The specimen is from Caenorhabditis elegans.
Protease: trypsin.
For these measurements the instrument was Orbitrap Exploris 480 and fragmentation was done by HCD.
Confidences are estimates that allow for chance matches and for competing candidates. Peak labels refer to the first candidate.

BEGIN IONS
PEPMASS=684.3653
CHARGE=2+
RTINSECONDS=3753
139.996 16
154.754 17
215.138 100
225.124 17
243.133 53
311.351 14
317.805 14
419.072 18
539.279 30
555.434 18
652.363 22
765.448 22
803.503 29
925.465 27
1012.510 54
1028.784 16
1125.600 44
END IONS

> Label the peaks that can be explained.
539.28 y5
652.36 y6
765.45 y7
1012.51 y9
1125.60 y10
243.13 b2
225.12 b2-H2O
215.14 a2

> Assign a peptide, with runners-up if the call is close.
EIISC(+57.02)LISAFSK, 99%

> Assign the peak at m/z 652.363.
The peak at m/z 652.363 is the ion y6, which here means the last 6 residues (ISAFSK), charge 1+.

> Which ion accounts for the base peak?
m/z 215.138 corresponds to a2, i.e. the first 2 residues (EI), charge 1+, minus CO.

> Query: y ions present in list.
y5, y6, y7, y9 and y10.

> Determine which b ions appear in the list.
b2.